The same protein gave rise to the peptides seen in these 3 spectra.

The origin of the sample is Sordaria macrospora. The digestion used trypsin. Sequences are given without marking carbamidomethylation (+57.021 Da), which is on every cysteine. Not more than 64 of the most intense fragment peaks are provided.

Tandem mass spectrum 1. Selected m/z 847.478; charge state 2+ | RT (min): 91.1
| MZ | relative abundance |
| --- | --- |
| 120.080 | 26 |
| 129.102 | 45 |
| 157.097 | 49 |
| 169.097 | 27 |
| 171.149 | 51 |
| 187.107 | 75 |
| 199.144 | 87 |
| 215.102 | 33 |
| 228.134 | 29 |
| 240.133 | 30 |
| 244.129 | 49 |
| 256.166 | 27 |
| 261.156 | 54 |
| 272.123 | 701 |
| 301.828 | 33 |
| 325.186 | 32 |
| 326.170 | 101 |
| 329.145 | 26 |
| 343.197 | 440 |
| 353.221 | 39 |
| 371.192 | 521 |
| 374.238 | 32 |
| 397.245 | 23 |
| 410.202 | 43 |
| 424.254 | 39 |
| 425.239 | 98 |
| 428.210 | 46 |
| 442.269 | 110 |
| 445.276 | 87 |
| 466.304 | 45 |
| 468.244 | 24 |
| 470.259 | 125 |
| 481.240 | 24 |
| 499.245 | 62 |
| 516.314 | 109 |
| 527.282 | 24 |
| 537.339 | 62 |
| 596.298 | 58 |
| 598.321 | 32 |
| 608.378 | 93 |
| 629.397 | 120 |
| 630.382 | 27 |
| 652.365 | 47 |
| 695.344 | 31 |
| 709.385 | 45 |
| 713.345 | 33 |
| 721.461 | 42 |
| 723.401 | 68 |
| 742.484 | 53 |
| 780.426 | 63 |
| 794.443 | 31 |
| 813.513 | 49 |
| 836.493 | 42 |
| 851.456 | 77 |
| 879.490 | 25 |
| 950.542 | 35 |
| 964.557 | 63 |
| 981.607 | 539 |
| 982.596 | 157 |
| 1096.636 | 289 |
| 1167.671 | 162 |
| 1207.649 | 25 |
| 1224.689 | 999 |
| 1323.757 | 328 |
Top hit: VGDVVGAN[+0.9840]PAAILAALNK
Certainty: 99%
Ions assigned: 261.16 = y2 | 374.24 = y3 | 445.28 = y4 | 516.31 = y5 | 629.40 = y6 | 742.48 = y7 | 813.51 = y8 | 981.61 = y10 | 1096.64 = y11 | 1167.67 = y12 | 1224.69 = y13 | 1323.76 = y14 | 157.10 = b2 | 272.12 = b3 | 371.19 = b4 | 470.26 = b5 | 527.28 = b6 | 598.32 = b7 | 713.35 = b8 | 129.10 = a2 | 244.13 = a3 | 343.20 = a4 | 442.27 = a5 | 169.10 = int. PA | 171.15 = int. VV-CO | 187.11 = int. DV-CO | 199.14 = int. VV | 215.10 = int. DV | 228.13 = int. LN | 240.13 = int. PAA | 256.17 = int. VVG | 466.30 = int. PAAIL | 537.34 = int. PAAILA

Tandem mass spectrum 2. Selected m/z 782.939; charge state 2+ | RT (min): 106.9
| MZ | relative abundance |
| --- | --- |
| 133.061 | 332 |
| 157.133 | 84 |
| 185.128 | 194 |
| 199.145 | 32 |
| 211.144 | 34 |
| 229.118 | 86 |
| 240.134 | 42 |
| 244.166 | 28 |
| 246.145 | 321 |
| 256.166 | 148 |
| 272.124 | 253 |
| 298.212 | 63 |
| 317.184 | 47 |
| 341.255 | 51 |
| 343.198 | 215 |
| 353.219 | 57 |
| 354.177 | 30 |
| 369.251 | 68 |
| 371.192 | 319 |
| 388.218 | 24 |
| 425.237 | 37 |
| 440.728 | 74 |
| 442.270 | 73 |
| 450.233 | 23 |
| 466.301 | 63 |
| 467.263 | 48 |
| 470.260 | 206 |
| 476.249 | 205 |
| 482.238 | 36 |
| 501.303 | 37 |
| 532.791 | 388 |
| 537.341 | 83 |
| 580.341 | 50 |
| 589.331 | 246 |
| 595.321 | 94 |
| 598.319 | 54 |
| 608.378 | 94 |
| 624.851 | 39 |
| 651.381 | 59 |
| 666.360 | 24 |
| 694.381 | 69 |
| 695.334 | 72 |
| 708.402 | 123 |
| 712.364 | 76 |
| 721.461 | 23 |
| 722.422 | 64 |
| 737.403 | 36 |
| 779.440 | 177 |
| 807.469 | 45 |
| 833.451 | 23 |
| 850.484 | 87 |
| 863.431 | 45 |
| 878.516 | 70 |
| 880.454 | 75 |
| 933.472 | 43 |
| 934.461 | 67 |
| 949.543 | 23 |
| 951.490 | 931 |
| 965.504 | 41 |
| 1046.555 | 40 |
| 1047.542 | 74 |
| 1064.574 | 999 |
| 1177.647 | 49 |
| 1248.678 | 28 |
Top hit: VGDVVGANPAAILAALN
Certainty: 99%
Ions assigned: 133.06 = y1 | 246.15 = y2 | 317.18 = y3 | 388.22 = y4 | 501.30 = y5 | 272.12 = b3 | 371.19 = b4 | 470.26 = b5 | 598.32 = b7 | 712.36 = b8 | 880.45 = b10 | 951.49 = b11 | 1064.57 = b12 | 1177.65 = b13 | 229.12 = y2-NH3 | 695.33 = b8-NH3 | 863.43 = b10-NH3 | 933.47 = b11-H2O | 934.46 = b11-NH3 | 1046.56 = b12-H2O | 1047.54 = b12-NH3 | 343.20 = a4 | 157.13 = int. AI-CO | 185.13 = int. AI | 199.15 = int. VV | 240.13 = int. PAA | 256.17 = int. VVG | 298.21 = int. AIL | 353.22 = int. PAAI | 354.18 = int. ANPA | 369.25 = int. AAIL | 466.30 = int. PAAIL | 537.34 = int. PAAILA

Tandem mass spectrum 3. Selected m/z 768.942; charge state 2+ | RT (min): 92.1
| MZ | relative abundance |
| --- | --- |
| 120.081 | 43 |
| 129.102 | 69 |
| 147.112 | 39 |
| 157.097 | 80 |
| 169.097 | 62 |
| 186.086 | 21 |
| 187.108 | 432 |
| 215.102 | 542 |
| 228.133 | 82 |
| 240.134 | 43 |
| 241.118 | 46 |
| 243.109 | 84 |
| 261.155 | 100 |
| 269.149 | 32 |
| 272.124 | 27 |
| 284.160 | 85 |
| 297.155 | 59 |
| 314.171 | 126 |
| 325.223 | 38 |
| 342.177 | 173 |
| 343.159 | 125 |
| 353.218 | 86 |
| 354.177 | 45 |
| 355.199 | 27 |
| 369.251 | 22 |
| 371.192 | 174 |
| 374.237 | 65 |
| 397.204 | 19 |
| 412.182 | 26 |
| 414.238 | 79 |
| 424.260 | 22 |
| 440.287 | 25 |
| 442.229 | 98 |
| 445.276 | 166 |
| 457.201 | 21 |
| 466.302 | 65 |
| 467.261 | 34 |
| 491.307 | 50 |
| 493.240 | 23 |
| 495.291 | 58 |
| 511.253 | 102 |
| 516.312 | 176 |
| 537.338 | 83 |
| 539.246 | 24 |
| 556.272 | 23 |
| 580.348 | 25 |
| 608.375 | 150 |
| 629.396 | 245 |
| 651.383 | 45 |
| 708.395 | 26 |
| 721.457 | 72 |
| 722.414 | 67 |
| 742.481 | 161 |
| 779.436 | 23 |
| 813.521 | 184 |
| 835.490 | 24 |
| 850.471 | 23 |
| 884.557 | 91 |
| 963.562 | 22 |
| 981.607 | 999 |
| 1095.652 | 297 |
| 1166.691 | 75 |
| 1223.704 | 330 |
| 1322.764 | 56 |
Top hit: DVVGANPAAILAALNK
Certainty: 99%
Ions assigned: 147.11 = y1 | 261.16 = y2 | 374.24 = y3 | 445.28 = y4 | 516.31 = y5 | 629.40 = y6 | 742.48 = y7 | 813.52 = y8 | 884.56 = y9 | 981.61 = y10 | 491.31 = y10^2 | 1095.65 = y11 | 1166.69 = y12 | 1223.70 = y13 | 1322.76 = y14 | 215.10 = b2 | 314.17 = b3 | 371.19 = b4 | 442.23 = b5 | 556.27 = b6 | 129.10 = y1-H2O | 539.25 = b6-NH3 | 187.11 = a2 | 157.10 = int. VG | 169.10 = int. PA | 186.09 = int. AN | 228.13 = int. LN | 240.13 = int. PAA | 243.11 = int. GAN | 342.18 = int. VGAN | 353.22 = int. PAAI | 354.18 = int. ANPA | 369.25 = int. AAIL | 466.30 = int. PAAIL | 537.34 = int. PAAILA

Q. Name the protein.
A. Thioredoxin domain-containing protein (SMACR_04684, A0A8S8ZNI7).

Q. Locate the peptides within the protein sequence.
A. VGDVVGANPAAILAALN (125-141), VGDVVGANPAAILAALNK (125-142), DVVGANPAAILAALNK (127-142).

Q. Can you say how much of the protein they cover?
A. 18 of the 145 residues, or 12%.